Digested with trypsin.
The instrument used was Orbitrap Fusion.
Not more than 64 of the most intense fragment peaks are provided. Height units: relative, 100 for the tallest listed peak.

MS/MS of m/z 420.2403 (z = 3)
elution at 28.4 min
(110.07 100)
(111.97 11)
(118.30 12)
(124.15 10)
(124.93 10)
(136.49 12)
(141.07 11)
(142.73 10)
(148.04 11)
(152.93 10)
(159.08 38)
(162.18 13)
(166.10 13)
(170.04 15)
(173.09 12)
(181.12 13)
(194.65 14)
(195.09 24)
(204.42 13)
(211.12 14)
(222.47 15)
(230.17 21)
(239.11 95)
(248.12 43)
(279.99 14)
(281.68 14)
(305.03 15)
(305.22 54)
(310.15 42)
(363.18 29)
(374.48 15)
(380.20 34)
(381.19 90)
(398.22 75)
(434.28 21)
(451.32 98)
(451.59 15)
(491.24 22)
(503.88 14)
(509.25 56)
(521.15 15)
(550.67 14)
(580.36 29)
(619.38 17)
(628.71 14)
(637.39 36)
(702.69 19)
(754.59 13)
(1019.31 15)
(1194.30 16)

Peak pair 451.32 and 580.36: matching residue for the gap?
The observed gap, 129.04, agrees with the residue mass of glutamate (E), 129.04.

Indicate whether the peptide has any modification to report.
Yes, it is modified: a TMTpro tag on K9.

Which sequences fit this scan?
- HTAAQLGEK[TMTpro]	confident, 99%

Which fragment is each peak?
110.07 imm(H)
173.09 TA internal
211.12 a2
239.11 b2
281.68 y2-H2O^2+
305.22 tag ion
310.15 b3
363.18 b4-H2O
381.19 b4
451.32 y1
491.24 b5-H2O
509.25 b5
580.36 y2
619.38 y3-H2O
637.39 y3